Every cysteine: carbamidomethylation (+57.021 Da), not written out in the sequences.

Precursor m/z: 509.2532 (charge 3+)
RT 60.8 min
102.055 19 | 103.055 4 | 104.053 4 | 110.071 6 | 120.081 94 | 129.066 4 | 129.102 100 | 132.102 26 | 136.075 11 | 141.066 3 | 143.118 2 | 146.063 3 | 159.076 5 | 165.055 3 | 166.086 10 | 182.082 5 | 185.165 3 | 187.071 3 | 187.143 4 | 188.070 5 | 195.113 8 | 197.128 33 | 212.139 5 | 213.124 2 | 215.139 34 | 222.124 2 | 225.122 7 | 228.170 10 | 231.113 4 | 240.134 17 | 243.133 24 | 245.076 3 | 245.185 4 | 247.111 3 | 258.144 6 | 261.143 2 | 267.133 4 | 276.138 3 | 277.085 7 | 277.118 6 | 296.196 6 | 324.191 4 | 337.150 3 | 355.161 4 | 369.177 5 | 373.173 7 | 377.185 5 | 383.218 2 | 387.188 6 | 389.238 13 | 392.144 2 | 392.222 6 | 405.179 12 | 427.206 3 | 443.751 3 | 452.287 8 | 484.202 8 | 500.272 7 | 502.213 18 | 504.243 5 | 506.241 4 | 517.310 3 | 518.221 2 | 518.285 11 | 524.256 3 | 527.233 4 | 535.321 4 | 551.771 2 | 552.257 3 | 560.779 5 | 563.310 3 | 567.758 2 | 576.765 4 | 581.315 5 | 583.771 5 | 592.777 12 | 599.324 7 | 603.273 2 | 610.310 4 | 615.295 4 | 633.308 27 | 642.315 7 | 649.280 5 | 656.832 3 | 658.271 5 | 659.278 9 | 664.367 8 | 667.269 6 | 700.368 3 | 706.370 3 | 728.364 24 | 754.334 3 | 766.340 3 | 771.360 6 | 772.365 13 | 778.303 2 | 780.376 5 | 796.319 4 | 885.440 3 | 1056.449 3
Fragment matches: 120.081: Imm-F | 215.139: a2 | 633.308: y5 | 132.102: y1 | 728.364: b6-18 | 243.133: b2 | 102.055: a1 | 502.213: internal-DEKE | 240.134: internal-EK-18 | 389.238: y3 | 405.179: internal-KM[+15.9949]E | 592.777: y9^2 | 518.285: y4 | 228.170: internal-VK | 452.287: b4-18 | 225.122: b2-18 | 599.324: b5-18 | 500.272: y4-18 | 642.315: y10^2 | 277.085: internal-M[+15.9949]E | 373.173: internal-DEK | 277.118: internal-EF | 258.144: internal-EK | 387.188: internal-EKE | 504.243: internal-VKM[+15.9949]E | 560.779: y9-64^2 | 369.177: internal-EKE-18 | 780.376: y6 | 583.771: y9-18^2 | 324.191: b3-18 | 615.295: y5-18 | 104.053: Imm-M | 355.161: internal-DEK-18 | 610.310: y10-64^2 | 245.076: internal-DE | 276.138: internal-KM[+15.9949] | 1056.449: y8 | 392.144: internal-EFD | 261.143: y2
Putative peptide: ELVKM[+15.9949]EFDEKEL
Certainty: very strong
Modifications: oxidation on M5
Chemical formula: C67H108N14O24S
Matched intensity: 54%
Observed mass: 1524.738 Da

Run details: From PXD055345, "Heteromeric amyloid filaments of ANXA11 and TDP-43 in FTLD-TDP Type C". Sample organism: Homo sapiens. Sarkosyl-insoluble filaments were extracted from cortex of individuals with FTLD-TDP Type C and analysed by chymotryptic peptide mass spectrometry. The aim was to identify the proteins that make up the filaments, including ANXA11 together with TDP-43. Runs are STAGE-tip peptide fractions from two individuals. Sarkosyl-insoluble filaments, HFIP disassembly, urea, reduction/alkylation, chymotrypsin digestion, STAGE-tip fractionation (5-60% MeCN), nanoLC C18, Q Exactive Plus, DDA top15. Sample conditions: material: prefrontal cortex, sarkosyl-insoluble filament extract; clinical group: FTLD-TDP type C; extract: sarkosyl-insoluble, chymotrypsin digest; fraction: 1. Cleaved with chymotrypsin. Spectra were recorded on Q Exactive Plus using HCD fragmentation.